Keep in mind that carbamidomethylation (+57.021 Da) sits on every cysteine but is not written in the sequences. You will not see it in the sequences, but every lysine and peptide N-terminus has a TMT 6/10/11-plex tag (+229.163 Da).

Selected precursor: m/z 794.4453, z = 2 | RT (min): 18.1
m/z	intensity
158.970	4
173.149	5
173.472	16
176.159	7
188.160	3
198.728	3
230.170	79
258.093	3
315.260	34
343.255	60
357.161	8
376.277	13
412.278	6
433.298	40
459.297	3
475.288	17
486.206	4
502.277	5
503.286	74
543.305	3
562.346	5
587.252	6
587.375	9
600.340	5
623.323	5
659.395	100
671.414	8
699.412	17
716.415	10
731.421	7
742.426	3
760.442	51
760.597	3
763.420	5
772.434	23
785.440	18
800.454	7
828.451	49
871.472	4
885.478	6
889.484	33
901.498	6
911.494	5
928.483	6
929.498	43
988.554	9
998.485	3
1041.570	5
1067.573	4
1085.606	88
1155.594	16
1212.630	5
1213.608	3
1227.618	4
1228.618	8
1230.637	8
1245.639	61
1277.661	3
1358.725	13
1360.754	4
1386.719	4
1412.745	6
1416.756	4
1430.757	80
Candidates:
* ICPVETPEGK (0.99)
Matched intensity: 77%
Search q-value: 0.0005
Organism: Chlamydomonas reinhardtii
Interpreted peaks:
158.970	4	?
173.149	5	?
173.472	16	?
176.159	7	?
188.160	3	?
198.728	3	?
230.170	79	tag ion
258.093	3	int. CP
315.260	34	a1
343.255	60	b1
357.161	8	int. CPV
376.277	13	y1
412.278	6	?
433.298	40	y2
459.297	3	?
475.288	17	a2
486.206	4	int. CPVE
502.277	5	?
503.286	74	b2
543.305	3	y8(2+)
562.346	5	y3
587.252	6	?
587.375	9	?
600.340	5	b3
623.323	5	y9(2+)
659.395	100	y4
671.414	8	a4
699.412	17	b4
716.415	10	?
731.421	7	?
742.426	3	y5-H2O
760.442	51	y5
760.597	3	?
763.420	5	?
772.434	23	?
785.440	18	parent-H2O(2+)
800.454	7	a5
828.451	49	b5
871.472	4	y6-H2O
885.478	6	?
889.484	33	y6
901.498	6	a6
911.494	5	b6-H2O
928.483	6	?
929.498	43	b6
988.554	9	y7
998.485	3	?
1041.570	5	?
1067.573	4	?
1085.606	88	y8
1155.594	16	b8
1212.630	5	?
1213.608	3	?
1227.618	4	y9-H2O
1228.618	8	y9-NH3
1230.637	8	?
1245.639	61	y9
1277.661	3	?
1358.725	13	?
1360.754	4	?
1386.719	4	?
1412.745	6	?
1416.756	4	?
1430.757	80	?

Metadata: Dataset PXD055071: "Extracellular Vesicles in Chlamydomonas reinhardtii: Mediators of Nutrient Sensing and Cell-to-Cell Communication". The sample derives from Chlamydomonas reinhardtii. The study examines extracellular vesicles released by the green microalga Chlamydomonas reinhardtii at different growth stages and under nitrogen depletion. EV proteomes were compared across logarithmic growth, nitrogen depletion and plateau (stationary) stage cultures, each in triplicate. The sample: material: extracellular vesicles from culture medium. The protein sample was treated with trypsin for digestion. Fragmentation was carried out by HCD, with Orbitrap Fusion as the instrument.